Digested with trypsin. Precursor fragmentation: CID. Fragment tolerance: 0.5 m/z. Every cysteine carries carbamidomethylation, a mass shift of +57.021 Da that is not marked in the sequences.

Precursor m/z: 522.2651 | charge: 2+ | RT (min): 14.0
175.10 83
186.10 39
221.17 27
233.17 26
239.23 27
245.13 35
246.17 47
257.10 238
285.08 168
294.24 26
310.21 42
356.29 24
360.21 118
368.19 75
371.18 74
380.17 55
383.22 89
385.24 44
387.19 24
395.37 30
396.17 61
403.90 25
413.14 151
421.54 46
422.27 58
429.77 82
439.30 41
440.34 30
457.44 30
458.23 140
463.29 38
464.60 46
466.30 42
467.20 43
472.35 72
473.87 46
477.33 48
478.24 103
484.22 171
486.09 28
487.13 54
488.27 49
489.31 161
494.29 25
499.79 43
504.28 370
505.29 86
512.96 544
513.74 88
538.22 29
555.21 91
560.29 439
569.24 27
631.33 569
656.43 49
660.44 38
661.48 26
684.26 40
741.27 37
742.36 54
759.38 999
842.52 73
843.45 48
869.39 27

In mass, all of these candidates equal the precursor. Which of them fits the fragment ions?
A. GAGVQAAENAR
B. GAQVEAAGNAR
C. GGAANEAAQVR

Option A.

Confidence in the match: very high, 99%
Peaks accounted for: y1 at 175.10, y2 at 246.17, y3 at 360.21, y4 at 489.31, y5 at 560.29, y6 at 631.33, y7 at 759.38, y8^2 at 429.77, y9^2 at 458.23, b3 at 186.10, b4 at 285.08, b5 at 413.14, b6 at 484.22, b7 at 555.21, b8 at 684.26, b10 at 869.39, y7-18 at 741.27, y7-17 at 742.36, b5-17 at 396.17, b6-18 at 466.30, b6-17 at 467.20, b7-17 at 538.22, a4 at 257.10, a5 at 385.24, precursor-18^2 at 512.96